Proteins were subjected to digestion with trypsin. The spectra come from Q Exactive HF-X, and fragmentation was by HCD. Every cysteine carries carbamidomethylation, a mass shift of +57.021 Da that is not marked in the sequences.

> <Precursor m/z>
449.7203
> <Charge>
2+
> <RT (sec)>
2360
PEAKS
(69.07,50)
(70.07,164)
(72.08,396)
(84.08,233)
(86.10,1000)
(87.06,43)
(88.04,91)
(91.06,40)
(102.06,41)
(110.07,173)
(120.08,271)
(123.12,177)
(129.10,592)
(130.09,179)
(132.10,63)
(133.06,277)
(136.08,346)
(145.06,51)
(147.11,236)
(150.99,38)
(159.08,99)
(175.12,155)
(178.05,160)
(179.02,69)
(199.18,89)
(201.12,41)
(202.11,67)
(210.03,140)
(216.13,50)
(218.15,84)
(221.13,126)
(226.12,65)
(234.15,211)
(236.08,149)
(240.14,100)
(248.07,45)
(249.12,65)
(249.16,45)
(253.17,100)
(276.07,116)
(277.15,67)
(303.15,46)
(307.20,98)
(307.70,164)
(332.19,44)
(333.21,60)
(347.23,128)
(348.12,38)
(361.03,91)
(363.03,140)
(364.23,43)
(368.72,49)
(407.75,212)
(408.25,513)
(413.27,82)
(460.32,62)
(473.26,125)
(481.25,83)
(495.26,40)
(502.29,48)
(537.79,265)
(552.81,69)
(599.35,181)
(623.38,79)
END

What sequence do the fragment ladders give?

The precursor has m/z 449.7203 and charge 2+, which gives a neutral mass of 897.426 Da.

Starting from water plus a proton (19.018), the y series reads from the C-terminus:
y1 147.11: +128.09 = K
y2 234.15: +87.04 = S
y3 347.23: +113.08 = L/I
y4 460.32: +113.09 = L/I
y5 623.38: +163.06 = Y
MH+ - last y ion: 275.05 = tentatively C(+57.02) + D, order unknown

Result: [gap 275.05]YLLSK, incomplete where a mass is shown. Mass does not tell L from I, so L stands for either.

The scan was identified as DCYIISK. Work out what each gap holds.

DC[Carbamidomethyl] weighs 275.058, for the gap of 275.05.
Whole peptide: calculated 897.427 Da, measured 897.426.

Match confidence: high, 99%
Ion assignments: {"y1": 147.11, "y2": 234.15, "y3": 347.23, "y4": 460.32, "y5": 623.38, "b2": 276.07, "y1-H2O": 129.10, "y1-NH3": 130.09, "y2-H2O": 216.13, "a1": 88.04, "a2": 248.07, "immonium K-NH3": 84.08, "immonium L/I": 86.10, "immonium Y": 136.08}